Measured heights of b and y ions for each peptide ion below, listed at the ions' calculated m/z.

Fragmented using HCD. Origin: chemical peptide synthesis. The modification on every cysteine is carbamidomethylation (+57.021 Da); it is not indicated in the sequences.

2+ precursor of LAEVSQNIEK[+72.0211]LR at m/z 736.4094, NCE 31
175.119 <31> [y1]
185.128 <72> [b2]
288.203 <16> [y2]
314.171 <70> [b3]
413.239 <8> [b4]
486.777 <1> [y7 2+]
488.319 <16> [y3]
500.271 <1> [b5]
530.293 <2> [y8 2+]
579.828 <3> [y9 2+]
617.362 <31> [y4]
628.330 <1> [b6]
644.349 <1> [y10 2+]
730.446 <19> [y5]
742.373 <1> [b7]
844.489 <37> [y6]
855.457 <2> [b8]
972.547 <25> [y7]
984.500 <2> [b9]
1059.579 <100> [y8]
1158.648 <22> [y9]
1287.690 <12> [y10]
1358.727 <4> [y11]

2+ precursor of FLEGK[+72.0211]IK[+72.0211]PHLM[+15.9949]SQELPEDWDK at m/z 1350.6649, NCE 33
147.113 <9> [y1]
261.160 <17> [b2]
262.140 <21> [y2]
390.202 <5> [b3]
447.224 <6> [b4]
448.219 <36> [y3]
563.246 <33> [y4]
647.340 <22> [b5]
692.289 <5> [y5]
760.424 <8> [b6]
789.341 <100> [y6]
902.425 <19> [y7]
960.540 <6> [b7]
1194.652 <12> [b9]
1246.559 <6> [y10]
1307.736 <12> [b10]
1740.790 <14> [y14]

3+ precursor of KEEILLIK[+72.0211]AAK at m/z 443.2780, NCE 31
147.113 <31> [y1]
194.097 <1> [b3 2+]
218.150 <32> [y2]
245.155 <6> [y4 2+]
258.145 <27> [b2]
289.187 <46> [y3]
301.697 <22> [y5 2+]
307.181 <1> [b5 2+]
358.239 <17> [y6 2+]
363.723 <1> [b6 2+]
387.187 <13> [b3]
489.303 <100> [y4]
500.271 <64> [b4]
520.324 <1> [b8 2+]
555.842 <2> [b9 2+]
591.361 <2> [b10 2+]
602.387 <96> [y5]
613.356 <72> [b5]
715.471 <55> [y6]
726.440 <31> [b6]
828.555 <1> [y7]
839.524 <8> [b7]
1039.640 <1> [b8]